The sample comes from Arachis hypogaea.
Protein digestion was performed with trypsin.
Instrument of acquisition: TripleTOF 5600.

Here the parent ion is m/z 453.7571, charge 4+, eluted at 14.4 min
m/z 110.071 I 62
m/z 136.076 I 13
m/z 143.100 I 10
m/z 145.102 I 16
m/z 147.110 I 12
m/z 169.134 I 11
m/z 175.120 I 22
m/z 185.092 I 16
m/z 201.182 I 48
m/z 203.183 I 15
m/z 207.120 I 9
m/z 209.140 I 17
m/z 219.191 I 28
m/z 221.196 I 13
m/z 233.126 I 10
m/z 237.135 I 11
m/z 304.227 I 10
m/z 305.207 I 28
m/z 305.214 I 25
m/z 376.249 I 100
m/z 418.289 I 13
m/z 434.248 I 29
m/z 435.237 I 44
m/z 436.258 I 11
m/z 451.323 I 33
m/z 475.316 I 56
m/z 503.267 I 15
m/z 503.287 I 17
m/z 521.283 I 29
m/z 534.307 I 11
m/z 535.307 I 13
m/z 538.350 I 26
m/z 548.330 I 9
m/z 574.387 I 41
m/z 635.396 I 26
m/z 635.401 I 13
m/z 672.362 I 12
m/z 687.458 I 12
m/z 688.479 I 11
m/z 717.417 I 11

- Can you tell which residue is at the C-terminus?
  The residue is lysine (K).

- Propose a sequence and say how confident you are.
  (itraq8)-ESPVEPSFPSK(itraq8)
ID confidence: high

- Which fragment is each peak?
  whole tag 305.21 | b1 434.25 | y1 451.32 | b2-H2O 503.27 | b2 521.28 | y2 538.35 | y3 635.40 | b4 717.42

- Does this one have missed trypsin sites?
  There are none.

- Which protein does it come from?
  Long chain acyl-CoA synthetase (Ahy_B09g095788, A0A444XHC5), residues 267 to 277.

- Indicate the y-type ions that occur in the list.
  y1, y2 and y3.